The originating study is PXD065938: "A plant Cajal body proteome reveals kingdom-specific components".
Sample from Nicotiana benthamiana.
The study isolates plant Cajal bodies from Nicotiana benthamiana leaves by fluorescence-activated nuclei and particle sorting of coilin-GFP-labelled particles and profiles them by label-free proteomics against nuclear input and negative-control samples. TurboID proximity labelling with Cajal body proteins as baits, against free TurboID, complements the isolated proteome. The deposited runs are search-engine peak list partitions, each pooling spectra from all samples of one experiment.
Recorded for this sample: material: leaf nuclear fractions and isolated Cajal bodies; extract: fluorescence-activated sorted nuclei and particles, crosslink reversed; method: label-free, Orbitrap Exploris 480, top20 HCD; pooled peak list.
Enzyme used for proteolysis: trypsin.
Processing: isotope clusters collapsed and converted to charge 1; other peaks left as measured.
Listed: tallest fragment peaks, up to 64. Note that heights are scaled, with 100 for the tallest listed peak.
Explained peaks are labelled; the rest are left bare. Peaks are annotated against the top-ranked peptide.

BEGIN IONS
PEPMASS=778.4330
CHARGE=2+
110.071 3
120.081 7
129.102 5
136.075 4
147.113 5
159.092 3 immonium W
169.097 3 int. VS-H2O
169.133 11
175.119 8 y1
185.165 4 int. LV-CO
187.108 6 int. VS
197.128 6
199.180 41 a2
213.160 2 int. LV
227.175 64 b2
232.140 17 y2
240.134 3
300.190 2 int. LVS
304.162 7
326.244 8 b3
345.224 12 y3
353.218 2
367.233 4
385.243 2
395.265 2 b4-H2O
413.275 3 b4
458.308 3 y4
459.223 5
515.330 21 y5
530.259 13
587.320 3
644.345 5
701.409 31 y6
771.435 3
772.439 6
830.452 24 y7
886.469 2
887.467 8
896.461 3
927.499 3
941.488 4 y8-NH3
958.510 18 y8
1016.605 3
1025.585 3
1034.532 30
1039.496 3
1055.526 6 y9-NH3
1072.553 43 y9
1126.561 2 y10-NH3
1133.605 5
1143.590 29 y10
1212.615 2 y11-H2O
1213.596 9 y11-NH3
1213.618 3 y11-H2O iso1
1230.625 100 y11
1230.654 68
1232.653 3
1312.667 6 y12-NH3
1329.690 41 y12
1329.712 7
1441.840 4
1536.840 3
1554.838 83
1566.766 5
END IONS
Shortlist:
1. LLVSANQEWGLLGR (confidence 99%)
PTMs: none | Formula: C70H114N20O20 | Theoretical neutral mass: 1554.8518 Da | Intensity explained: 61% | Bonds covered: 12 of 13 | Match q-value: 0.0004 | Observed mass: 1554.851 Da | Order not shown by the fragments: none